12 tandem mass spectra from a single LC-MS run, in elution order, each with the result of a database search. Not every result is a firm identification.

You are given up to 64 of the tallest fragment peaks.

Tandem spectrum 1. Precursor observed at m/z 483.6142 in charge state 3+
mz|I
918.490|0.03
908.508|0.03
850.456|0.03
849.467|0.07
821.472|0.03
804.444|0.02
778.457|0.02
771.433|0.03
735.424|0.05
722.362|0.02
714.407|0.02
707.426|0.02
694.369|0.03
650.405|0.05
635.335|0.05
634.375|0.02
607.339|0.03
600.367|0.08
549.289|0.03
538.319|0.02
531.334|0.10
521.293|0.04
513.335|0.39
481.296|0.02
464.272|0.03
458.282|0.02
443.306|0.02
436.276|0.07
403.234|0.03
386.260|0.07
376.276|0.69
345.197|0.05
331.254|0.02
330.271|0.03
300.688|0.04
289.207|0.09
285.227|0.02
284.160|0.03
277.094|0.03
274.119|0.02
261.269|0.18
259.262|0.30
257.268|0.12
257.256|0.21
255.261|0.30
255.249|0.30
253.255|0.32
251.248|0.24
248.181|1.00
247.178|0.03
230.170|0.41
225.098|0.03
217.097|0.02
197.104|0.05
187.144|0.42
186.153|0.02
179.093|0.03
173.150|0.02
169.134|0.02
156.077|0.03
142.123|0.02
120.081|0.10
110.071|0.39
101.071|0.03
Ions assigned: 110.071 imm H, 120.081 imm F, 230.170 intact tag, 300.688 y3^2+, 376.276 y1, 513.335 y2, 531.334 b3, 600.367 y3, 707.426 a5, 714.407 y4, 735.424 b5, 771.433 y5, 821.472 a6, 849.467 b6
Peptide: [+229.1629]-TISFGNSHK[+229.1629]
ID confidence: 75%

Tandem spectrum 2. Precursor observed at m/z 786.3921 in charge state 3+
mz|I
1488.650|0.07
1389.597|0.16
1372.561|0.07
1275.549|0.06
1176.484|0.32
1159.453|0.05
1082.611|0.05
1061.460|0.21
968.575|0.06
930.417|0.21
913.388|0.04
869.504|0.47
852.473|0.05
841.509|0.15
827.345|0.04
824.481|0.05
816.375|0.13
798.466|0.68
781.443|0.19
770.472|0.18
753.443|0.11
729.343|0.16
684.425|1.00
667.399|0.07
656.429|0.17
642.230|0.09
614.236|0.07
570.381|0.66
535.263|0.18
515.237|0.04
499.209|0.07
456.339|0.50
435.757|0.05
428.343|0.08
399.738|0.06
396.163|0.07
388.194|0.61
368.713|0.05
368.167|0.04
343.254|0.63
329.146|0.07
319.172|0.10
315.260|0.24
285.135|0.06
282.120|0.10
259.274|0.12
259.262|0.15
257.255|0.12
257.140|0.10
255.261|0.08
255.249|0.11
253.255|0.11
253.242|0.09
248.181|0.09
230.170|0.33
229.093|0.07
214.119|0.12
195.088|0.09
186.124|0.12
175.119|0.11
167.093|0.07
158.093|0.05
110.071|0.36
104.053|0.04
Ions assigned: 104.053 imm M, 110.071 imm H, 158.093 y1-17, 167.093 int. GH-28, 175.119 y1, 186.124 int. VN-28, 195.088 int. GH, 214.119 int. VN, 229.093 int. NN, 230.170 intact tag, 257.140 int. HF-28, 282.120 int. SGH, 285.135 int. HF, 315.260 a1, 319.172 y3, 329.146 int. NVD, 343.254 b1, 388.194 y4, 396.163 int. NSGH, 428.343 a2, 456.339 b2, 535.263 y5, 570.381 b3, 656.429 a4, 667.399 b4-17, 684.425 b4, 729.343 y7, 770.472 a5, 781.443 b5-17, 798.466 b5, 816.375 y8, 841.509 a6, 852.473 b6-17, 869.504 b6, 913.388 y9-17, 930.417 y9, 968.575 b7, 1061.460 y10, 1082.611 b8, 1159.453 y11-17, 1176.484 y11, 1275.549 y12, 1372.561 y13-17, 1389.597 y13
Peptide: [+229.1629]-IINNNAVNVDMNSGHFS[-18.0106]GSR
ID confidence: 80%
Close rivals: [+229.1629]-IINNNAVNVDMNSGHFSGS[-18.0106]R 5%
Too few site-determining ions to place the modification firmly.

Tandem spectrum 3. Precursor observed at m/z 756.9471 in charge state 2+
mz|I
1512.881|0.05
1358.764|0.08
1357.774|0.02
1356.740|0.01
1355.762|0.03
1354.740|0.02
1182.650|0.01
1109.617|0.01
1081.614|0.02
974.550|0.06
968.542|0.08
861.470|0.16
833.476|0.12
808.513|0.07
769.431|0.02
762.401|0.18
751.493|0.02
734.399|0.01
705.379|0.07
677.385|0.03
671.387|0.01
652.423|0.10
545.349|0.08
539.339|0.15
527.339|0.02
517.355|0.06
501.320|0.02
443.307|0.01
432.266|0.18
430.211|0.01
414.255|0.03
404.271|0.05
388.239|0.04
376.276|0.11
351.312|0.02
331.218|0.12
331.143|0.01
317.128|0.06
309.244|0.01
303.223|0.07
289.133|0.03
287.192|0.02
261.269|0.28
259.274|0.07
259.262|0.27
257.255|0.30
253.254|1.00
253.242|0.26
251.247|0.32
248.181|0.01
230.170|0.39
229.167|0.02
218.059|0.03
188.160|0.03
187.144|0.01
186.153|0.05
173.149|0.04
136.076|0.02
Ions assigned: 136.076 imm Y, 230.170 intact tag, 303.223 a1, 317.128 int. C[+57.0215]GV, 331.143 int. IC[+57.0215]G, 331.218 b1, 376.276 y1, 404.271 a2, 414.255 b2-18, 430.211 int. IC[+57.0215]GV, 432.266 b2, 517.355 a3, 527.339 b3-18, 539.339 y2, 545.349 b3, 652.423 y3, 677.385 a4, 705.379 b4, 751.493 y4, 762.401 b5, 808.513 y5, 833.476 a6, 861.470 b6, 968.542 y6, 974.550 b7, 1512.881 precursor
Peptide: [+229.1629]-TTIC[+57.0215]GVIYK[+229.1629]
ID confidence: 99%
Stretches of unproven order: none

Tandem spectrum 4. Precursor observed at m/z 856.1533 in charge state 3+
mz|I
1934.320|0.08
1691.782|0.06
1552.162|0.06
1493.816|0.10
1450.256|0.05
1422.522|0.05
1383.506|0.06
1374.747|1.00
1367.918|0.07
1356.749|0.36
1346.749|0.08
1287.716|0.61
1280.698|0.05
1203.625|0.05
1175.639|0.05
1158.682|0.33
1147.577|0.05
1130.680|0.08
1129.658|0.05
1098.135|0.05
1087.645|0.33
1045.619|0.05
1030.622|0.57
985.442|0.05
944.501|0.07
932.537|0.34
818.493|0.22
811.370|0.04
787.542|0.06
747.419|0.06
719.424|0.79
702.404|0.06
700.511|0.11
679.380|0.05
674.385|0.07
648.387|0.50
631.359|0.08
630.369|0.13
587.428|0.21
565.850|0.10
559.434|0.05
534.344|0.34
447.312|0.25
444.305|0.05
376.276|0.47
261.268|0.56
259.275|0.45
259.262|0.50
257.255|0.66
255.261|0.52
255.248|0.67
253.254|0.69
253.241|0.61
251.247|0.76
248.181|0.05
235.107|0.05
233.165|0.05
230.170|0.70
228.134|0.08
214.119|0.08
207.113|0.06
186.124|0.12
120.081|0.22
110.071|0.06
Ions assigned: 120.081 imm F, 186.124 int. NV-28, 207.113 int. SF-28, 214.119 int. NV, 228.134 int. IN, 230.170 intact tag, 235.107 int. SF, 376.276 y1, 447.312 y2, 534.344 y3, 559.434 a1, 587.428 b1, 630.369 y4-18, 631.359 y4-17, 648.387 y4, 700.511 b2, 702.404 y5-17, 719.424 y5, 787.542 b3, 818.493 y6, 932.537 y7, 1030.622 b5, 1045.619 y8, 1087.645 b6, 1158.682 b7, 1287.716 b8, 1356.749 b9-18, 1374.747 b9
Peptide: [+229.1629]-K[+229.1629]ISQN[+0.9840]GAESFINVANSAK[+229.1629]
ID confidence: 99%
Stretches of unproven order: Q4-N5

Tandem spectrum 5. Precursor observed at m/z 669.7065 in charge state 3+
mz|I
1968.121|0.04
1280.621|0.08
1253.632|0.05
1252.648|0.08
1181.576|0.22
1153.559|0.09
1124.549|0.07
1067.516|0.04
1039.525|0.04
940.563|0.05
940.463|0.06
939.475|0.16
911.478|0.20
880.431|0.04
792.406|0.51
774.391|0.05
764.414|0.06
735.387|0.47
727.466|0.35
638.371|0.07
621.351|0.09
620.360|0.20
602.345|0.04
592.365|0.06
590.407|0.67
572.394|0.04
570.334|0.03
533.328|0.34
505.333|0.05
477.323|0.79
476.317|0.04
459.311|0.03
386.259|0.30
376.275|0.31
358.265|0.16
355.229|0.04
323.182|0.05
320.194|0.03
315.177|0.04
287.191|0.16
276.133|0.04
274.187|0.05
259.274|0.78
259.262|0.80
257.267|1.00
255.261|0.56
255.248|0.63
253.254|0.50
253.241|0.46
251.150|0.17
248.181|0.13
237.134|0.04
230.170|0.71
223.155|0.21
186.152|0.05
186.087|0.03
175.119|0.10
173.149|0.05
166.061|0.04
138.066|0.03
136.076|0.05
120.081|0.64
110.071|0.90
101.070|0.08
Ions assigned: 101.070 imm Q, 110.071 imm H, 120.081 imm F, 186.087 int. QG, 223.155 int. HL-28, 230.170 intact tag, 237.134 int. VH, 251.150 int. HL, 276.133 int. FQ, 287.191 b1, 355.229 y4-18^2+, 358.265 a2, 376.275 y1, 386.259 b2, 459.311 y2-18, 477.323 y2, 505.333 a3, 533.328 b3, 572.394 y3-18, 590.407 y3, 592.365 a4, 602.345 b4-18, 620.360 b4, 727.466 y4, 735.387 b5, 764.414 a6, 774.391 b6-18, 792.406 b6, 911.478 a7, 939.475 b7, 1124.549 b9, 1181.576 b10
Peptide: [+229.1629]-GVFSN[+0.9840]GFQGGVHLTK[+229.1629]
ID confidence: 99%
Stretches of unproven order: Q8-G9

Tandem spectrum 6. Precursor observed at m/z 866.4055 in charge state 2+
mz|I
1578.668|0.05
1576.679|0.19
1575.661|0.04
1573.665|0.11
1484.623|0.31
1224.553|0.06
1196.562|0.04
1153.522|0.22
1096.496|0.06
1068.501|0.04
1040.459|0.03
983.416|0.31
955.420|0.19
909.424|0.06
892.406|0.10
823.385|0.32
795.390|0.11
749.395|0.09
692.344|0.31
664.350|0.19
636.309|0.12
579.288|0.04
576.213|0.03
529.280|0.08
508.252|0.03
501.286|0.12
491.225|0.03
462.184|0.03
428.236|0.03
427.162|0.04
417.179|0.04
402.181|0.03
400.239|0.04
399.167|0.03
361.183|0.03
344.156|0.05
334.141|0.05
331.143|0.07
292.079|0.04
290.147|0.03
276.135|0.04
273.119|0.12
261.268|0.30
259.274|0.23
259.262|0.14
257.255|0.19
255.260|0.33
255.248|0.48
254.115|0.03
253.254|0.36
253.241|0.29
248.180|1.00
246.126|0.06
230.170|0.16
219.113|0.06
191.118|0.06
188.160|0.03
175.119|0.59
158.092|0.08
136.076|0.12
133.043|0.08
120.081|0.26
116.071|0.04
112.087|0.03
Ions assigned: 112.087 imm R-17, 120.081 imm F, 133.043 imm C(cam), 136.076 imm Y, 158.092 y1-17, 175.119 y1, 230.170 intact tag, 273.119 y2-17, 276.135 int. GAF, 290.147 y2, 331.143 int. C[+57.0215]LG, 334.141 int. FAD, 344.156 y3-17, 361.183 y3, 400.239 a2, 402.181 int. C[+57.0215]LGA, 428.236 b2, 462.184 int. MC[+57.0215]LG, 491.225 y4-17, 501.286 a3, 508.252 y4, 529.280 b3, 579.288 y5, 636.309 y6, 664.350 a4, 692.344 b4, 749.395 y7, 795.390 a5, 823.385 b5, 892.406 y8-17, 909.424 y8, 955.420 a6, 983.416 b6, 1040.459 y9, 1068.501 a7, 1096.496 b7, 1153.522 b8, 1196.562 a9, 1224.553 b9
Peptide: [+229.1629]-Q[-17.0265]STYMC[+57.0215]LGAFADR
ID confidence: 70%

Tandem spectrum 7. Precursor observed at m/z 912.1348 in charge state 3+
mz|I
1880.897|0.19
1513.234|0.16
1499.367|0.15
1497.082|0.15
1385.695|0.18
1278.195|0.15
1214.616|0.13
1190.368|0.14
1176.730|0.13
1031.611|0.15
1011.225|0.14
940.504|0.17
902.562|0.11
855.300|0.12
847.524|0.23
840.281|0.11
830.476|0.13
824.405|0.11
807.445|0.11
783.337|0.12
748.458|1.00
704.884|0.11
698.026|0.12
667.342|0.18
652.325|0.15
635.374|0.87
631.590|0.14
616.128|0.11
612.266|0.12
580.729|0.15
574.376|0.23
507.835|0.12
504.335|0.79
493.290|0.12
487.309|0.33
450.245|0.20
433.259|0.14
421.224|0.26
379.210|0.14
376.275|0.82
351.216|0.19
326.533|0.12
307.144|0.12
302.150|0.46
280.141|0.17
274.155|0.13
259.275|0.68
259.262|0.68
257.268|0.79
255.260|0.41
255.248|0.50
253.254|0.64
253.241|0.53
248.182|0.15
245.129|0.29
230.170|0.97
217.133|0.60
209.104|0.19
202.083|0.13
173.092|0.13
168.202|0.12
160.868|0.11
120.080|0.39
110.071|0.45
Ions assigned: 110.071 imm H, 120.080 imm F, 230.170 intact tag, 274.155 a3, 280.141 int. AHA, 302.150 b3, 376.275 y1, 379.210 int. GLAH, 487.309 y2-17, 504.335 y2, 635.374 y3, 748.458 y4, 847.524 y5, 940.504 b9, 1385.695 b14
Peptide: FGPFIGLAHAAMTAEGDNSVLMQK[+229.1629]
ID confidence: 90%
Stretches of unproven order: F1-P3, F4-H9, A10-A14, E15-S19

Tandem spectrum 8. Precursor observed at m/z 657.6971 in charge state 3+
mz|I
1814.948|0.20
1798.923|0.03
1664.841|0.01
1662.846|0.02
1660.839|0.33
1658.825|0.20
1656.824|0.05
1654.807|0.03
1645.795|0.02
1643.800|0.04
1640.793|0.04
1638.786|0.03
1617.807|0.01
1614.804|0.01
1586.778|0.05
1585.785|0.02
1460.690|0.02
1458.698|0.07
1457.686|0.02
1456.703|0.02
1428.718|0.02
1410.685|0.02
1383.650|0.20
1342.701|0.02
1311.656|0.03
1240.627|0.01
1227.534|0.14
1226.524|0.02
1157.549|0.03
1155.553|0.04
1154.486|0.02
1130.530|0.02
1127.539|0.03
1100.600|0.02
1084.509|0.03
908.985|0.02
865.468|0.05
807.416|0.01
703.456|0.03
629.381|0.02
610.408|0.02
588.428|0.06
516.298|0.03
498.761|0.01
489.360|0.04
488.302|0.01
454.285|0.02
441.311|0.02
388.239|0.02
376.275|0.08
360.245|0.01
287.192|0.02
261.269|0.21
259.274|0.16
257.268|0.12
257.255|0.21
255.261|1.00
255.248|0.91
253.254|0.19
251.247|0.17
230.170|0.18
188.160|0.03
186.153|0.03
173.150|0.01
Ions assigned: no assignments
Peptide: no reliable match

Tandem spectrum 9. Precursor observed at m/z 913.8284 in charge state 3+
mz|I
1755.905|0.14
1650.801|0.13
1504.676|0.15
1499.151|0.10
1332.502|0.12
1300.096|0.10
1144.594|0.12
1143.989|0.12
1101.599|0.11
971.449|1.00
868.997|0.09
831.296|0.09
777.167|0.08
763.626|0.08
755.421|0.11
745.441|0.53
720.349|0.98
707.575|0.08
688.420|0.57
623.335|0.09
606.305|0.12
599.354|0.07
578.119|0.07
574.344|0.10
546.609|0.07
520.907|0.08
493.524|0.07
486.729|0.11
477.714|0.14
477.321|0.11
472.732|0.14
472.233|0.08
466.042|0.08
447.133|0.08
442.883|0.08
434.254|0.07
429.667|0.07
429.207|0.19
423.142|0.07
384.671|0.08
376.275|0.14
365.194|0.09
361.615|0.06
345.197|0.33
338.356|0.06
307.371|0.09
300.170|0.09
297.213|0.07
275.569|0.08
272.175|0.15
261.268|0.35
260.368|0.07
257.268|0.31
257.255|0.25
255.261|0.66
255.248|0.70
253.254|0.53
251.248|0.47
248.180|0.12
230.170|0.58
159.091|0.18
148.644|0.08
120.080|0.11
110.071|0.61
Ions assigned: 110.071 imm H, 120.080 imm F, 159.091 imm W, 230.170 intact tag, 272.175 int. IW-28, 300.170 int. IW, 345.197 b1, 365.194 int. HNI, 376.275 y1, 429.207 b5^2+, 477.321 y2, 477.714 b6-17^2+, 574.344 y3-17, 606.305 b3, 688.420 y4, 720.349 b4, 745.441 y5, 971.449 b6, 1144.594 y9
Peptide: [+229.1629]-N[+0.9840]NFNHNIWIVIGDNLGPNTK[+229.1629]
ID confidence: 98%
Stretches of unproven order: N2-F3, I7-I11, G12-L15, P17-N18

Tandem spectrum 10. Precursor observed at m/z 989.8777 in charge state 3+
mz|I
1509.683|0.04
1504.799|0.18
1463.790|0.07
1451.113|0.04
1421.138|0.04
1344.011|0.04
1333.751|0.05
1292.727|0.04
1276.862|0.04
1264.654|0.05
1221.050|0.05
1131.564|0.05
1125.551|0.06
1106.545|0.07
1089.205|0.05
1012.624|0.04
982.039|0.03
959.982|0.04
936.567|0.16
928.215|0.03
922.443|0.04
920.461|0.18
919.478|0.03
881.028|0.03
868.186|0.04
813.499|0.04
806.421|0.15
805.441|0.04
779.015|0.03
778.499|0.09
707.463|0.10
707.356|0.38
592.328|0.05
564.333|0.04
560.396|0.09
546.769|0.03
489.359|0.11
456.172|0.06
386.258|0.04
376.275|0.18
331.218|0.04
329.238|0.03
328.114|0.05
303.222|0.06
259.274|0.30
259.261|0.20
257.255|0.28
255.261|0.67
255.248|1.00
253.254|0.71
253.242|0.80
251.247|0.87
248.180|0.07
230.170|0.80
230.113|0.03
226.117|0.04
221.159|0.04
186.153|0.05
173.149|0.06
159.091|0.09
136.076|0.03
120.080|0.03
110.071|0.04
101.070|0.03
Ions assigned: 101.070 imm Q, 120.080 imm F, 159.091 imm W, 230.113 int. SAA, 230.170 intact tag, 303.222 a1, 328.114 int. PDN[+0.9840], 331.218 b1, 376.275 y1, 456.172 int. PDN[+0.9840]Q, 489.359 y2, 560.396 y3, 564.333 a3, 592.328 b3, 707.356 b4, 707.463 y4, 778.499 y5, 806.421 b5, 920.461 b6, 936.567 y7, 959.982 b12^2+, 1106.545 b7, 1292.727 y10, 1463.790 b8, 1504.799 y12
Peptide: [+229.1629]-TNFDVNWK[+229.1629]PDN[+0.9840]QISAAFALK[+229.1629]
ID confidence: 90%
Close rivals: [+229.1629]-TNFDVNWK[+229.1629]PDNQ[+0.9840]ISAAFALK[+229.1629] 5%
Too few site-determining ions to place the modification firmly.
Stretches of unproven order: N2-F3, P9-D10, N11-Q12, S14-A15

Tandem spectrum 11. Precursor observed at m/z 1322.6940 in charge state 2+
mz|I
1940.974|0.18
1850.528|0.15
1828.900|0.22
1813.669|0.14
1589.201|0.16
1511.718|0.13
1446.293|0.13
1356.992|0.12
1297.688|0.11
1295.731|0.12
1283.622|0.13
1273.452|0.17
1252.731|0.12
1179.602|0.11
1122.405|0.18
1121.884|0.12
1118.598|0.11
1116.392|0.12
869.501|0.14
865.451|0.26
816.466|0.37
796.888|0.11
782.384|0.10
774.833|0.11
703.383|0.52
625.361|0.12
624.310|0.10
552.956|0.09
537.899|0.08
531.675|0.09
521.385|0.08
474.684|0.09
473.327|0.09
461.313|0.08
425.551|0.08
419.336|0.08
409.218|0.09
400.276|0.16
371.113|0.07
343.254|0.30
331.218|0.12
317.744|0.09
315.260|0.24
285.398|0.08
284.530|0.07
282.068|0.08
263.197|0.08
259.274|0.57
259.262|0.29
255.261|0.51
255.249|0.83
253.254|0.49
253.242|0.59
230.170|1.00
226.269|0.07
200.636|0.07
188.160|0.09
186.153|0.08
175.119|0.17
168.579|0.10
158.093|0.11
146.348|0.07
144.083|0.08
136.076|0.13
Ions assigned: 136.076 imm Y, 158.093 y1-17, 175.119 y1, 230.170 intact tag, 315.260 a1, 343.254 b1, 400.276 b2, 409.218 y3, 473.327 a3, 624.310 y6, 703.383 b5, 816.466 b6, 865.451 y9, 1118.598 b10, 1179.602 y12, 1828.900 y19
Peptide: [+229.1629]-LGTSDLSGGTFSLSNIGAIGGTYAR
ID confidence: 90%
Stretches of unproven order: T3-D5, S7-T10, F11-L13, S14-I16, G17-I19, G20-T22, Y23-A24

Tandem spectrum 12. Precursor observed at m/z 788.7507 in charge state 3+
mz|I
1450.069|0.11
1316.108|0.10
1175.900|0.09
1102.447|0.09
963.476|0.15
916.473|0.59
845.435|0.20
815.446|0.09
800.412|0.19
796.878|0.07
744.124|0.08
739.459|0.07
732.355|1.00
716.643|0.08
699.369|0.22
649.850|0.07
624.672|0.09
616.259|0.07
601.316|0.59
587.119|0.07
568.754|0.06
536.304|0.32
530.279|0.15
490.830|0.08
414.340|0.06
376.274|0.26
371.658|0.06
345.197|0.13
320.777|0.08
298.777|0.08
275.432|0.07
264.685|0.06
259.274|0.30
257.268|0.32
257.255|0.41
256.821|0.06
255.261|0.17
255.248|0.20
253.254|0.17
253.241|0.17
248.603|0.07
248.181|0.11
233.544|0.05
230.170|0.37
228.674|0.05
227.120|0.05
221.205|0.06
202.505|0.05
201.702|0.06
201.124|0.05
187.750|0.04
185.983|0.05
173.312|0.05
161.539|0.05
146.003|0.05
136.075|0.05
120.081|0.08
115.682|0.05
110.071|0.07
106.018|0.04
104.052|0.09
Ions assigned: 104.052 imm M, 136.075 imm Y, 201.124 int. SL, 230.170 intact tag, 345.197 b1, 376.274 y1, 530.279 b3, 536.304 y2, 601.316 b4, 699.369 y3, 732.355 b5, 800.412 y4, 845.435 b6, 916.473 b7, 963.476 y5
Peptide: [+229.1629]-N[+0.9840]GQAMLAVSSLVYTYC[+57.0215]K[+229.1629]
ID confidence: 99%
Stretches of unproven order: G2-Q3, V8-V12

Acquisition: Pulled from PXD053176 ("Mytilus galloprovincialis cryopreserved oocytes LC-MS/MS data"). The sample material stems from Mytilus galloprovincialis. The digest was prepared with trypsin. The instrument used was LTQ Orbitrap Elite.